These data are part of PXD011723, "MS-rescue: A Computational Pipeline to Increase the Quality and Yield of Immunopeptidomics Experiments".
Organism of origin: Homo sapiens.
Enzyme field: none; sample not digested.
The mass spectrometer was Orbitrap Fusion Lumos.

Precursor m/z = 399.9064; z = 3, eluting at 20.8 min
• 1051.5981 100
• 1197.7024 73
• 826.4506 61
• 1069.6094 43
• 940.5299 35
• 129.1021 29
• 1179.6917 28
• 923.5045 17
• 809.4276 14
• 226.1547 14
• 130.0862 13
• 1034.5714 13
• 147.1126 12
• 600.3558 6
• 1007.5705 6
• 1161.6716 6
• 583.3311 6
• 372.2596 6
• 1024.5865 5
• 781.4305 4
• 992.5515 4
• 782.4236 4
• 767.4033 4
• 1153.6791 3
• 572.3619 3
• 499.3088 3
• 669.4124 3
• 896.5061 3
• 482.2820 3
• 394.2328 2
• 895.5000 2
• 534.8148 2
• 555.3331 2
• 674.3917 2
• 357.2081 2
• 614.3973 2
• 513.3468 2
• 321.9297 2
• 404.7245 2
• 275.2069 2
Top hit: RVSRTPEPKK 99%
Modified residues: none
Calculated monoisotopic mass: 1196.6990 Da
Share of listed intensity explained: 70%
Cleavages seen: 5 of 9
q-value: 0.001
Source protein: Serine/arginine repetitive matrix protein 1 (SRRM1, Q8IYB3)
Organism: Homo sapiens
Stretches of unproven order: R1-R4, P6-E7
Peak annotations: b9 at 1051.60; precursor at 1197.70; b7 at 826.45; y1-H2O at 129.10; b8 at 923.50; b7-NH3 at 809.43; int. PK at 226.15; y1-NH3 at 130.09; b9-NH3 at 1034.57; y1 at 147.11; b5 at 600.36; b5-NH3 at 583.33; y3 at 372.26; a5 at 572.36; b4 at 499.31; b4-NH3 at 482.28; precursor-NH3+++ at 394.23; b7-H2O++ at 404.72; y2 at 275.21